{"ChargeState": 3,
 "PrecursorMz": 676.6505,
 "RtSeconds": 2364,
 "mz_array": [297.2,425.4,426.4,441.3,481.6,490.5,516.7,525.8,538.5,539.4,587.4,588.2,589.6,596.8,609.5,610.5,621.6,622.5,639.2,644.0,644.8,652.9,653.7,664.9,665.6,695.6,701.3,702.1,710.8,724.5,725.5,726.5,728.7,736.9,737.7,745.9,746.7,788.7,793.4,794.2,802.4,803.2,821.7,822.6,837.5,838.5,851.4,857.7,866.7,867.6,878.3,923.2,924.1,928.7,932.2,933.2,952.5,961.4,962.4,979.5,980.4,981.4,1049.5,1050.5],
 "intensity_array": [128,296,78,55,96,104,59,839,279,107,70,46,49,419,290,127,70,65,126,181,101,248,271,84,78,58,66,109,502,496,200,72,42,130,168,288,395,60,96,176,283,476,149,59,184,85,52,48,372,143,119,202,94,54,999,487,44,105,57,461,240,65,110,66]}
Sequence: N(+0.98)GTLDHPDQPDLDAIKMF
P(correct): 0.85
Elemental formula: C88H134N22O31S
Theoretical neutral mass: 2026.9306 Da
Mass error: -0.5 ppm
Bond coverage: 14 of 17
Observed mass: 2026.930 Da
Peak identities: 297.2 (y2), 425.4 (y3), 481.6 (b9-H2O²⁺), 490.5 (b9²⁺), 538.5 (y4), 539.4 (y4 isotope), 587.4 (b11-H2O²⁺), 589.6 (y10²⁺), 609.5 (y5), 610.5 (y5 isotope), 644.0 (b12-H2O²⁺), 652.9 (b12²⁺), 695.6 (y12²⁺), 724.5 (y6), 725.5 (y6 isotope), 745.9 (b14²⁺), 802.4 (b15²⁺), 821.7 (y14²⁺), 837.5 (y7), 838.5 (y7 isotope), 851.4 (b8), 857.7 (b16-H2O²⁺), 866.7 (b16²⁺), 878.3 (y15²⁺), 923.2 (b17-H2O²⁺), 928.7 (y16²⁺), 932.2 (b17²⁺), 952.5 (y8), 979.5 (b9), 980.4 (b9 isotope), 1049.5 (y9), 1050.5 (y9 isotope)

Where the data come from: Sample origin: Homo sapiens. Sample details: strain: MCF-10A; material: cells, GFP-CELF1 immunoprecipitate gel band; genotype: overexpression of GFP-tagged wild-type CELF1; extract: chymotrypsin digest. Digestion protease: chymotrypsin. Instrument: Orbitrap Fusion Lumos, CID. The fragment scans are low resolution (about ±0.5 m/z).